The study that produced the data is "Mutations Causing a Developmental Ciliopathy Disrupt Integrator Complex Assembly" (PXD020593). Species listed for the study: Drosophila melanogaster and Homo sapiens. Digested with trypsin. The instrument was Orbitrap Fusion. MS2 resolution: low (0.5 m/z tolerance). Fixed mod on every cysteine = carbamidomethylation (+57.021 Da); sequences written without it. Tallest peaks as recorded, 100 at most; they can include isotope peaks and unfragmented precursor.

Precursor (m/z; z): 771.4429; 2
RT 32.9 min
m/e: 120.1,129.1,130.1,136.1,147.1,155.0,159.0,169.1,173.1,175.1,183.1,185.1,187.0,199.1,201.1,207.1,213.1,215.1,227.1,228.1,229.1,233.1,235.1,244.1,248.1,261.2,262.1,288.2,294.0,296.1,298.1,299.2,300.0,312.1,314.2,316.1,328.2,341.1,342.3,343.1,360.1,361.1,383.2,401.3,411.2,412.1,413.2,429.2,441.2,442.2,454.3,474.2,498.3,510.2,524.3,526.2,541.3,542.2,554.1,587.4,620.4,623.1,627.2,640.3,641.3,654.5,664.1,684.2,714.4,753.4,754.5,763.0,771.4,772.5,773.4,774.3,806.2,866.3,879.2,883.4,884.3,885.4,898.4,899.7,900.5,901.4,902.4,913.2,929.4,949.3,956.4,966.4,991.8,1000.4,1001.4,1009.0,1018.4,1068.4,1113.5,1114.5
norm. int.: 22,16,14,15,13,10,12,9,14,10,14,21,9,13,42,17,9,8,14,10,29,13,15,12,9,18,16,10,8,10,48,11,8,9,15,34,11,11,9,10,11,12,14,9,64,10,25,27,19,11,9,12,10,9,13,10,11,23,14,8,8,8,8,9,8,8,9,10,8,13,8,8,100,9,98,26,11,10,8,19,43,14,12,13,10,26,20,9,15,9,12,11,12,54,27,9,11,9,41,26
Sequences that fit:
1. DISILVQPSDLITK (secure)
Elemental formula: C69H120N16O23
Error: +0.0 ppm
Bonds covered: 10 of 13
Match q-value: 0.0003
From protein: LD33058p (CG7472, Q86NY5)
Organism: Drosophila melanogaster
Order not shown by the fragments: D1-I2, Q7-P8, S9-D10
Fragment annotation: 411.2 = b4-H2O+, 1000.4 = y9+, 298.1 = b3-H2O+, 201.1 = a2+, 1113.5 = y10+, 316.1 = b3+, 229.1 = b2+, 1001.4 = y9+ 13C, 429.2 = b4+, 1114.5 = y10+ 13C, 901.4 = y8+, 542.2 = b5+, 129.1 = y1-H2O+, 524.3 = b5-H2O+, 147.1 = y1+, 361.1 = y3+, 474.2 = y4+, 866.3 = b8+, 288.2 = a3+, 343.1 = y3-H2O+, 412.1 = b4-H2O+ 13C, 248.1 = y2+, 1068.4 = b10+